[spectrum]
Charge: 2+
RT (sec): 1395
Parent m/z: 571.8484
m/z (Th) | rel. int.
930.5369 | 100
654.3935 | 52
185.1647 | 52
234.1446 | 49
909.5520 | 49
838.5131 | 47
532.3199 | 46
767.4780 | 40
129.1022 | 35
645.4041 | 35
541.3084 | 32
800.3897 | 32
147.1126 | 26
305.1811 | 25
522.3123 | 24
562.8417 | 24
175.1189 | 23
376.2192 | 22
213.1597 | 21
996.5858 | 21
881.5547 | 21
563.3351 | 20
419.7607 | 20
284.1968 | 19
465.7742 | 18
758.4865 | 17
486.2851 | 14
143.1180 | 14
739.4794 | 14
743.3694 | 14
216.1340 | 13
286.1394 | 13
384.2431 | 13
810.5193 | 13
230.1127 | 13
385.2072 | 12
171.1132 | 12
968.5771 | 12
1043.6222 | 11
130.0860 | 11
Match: RVLGDLIAASK (firm, 99%)
Modifications: none
Theoretical neutral mass: 1141.6819 Da
Mass error: +0.3 ppm
Intensity explained: 66%
Backbone bonds with an ion: 6 of 10
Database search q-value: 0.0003
From protein: Large ribosomal subunit protein uL4 (rplD, B2UMT9)
Position in protein: 107-117
Precursor neutral mass: 1141.682 Da
Assigned peaks: b6 654.39, int VL-CO 185.16, y2 234.14, b9 909.55, b8 838.51, b7 767.48, y1-H2O 129.10, b5 541.31, y1 147.11, y3 305.18, prec-H2O^2+ 562.84, y4 376.22, int VL 213.16, b10 996.59, a9 881.55, prec-NH3^2+ 563.34, b8^2+ 419.76, int LG-CO 143.12, a7 739.48, y2-H2O 216.13, int LGD 286.14, b7^2+ 384.24, a8 810.52, int AAS 230.11, int VLGD 385.21, int LG 171.11, y10-H2O 968.58, y1-NH3 130.09

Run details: This one is from Akkermansia muciniphila ATCC BAA-835. The study examines how the gut bacterium Akkermansia muciniphila MucT adapts at the proteome level to dietary proanthocyanidins, with attention to iron acquisition and xenosiderophore uptake. Cultures were grown in basal medium with cranberry PACs, grape skin PACs, urolithin A or a vehicle control, in triplicate, and harvested after 12 and 21 hours. The sample: strain: MucT (ATCC BAA-835); material: cells; medium: basal medium; treatment: vehicle control; time: 12 h. The digest was prepared with trypsin. For these measurements the instrument was Orbitrap Exploris 480 and fragmentation was done by HCD.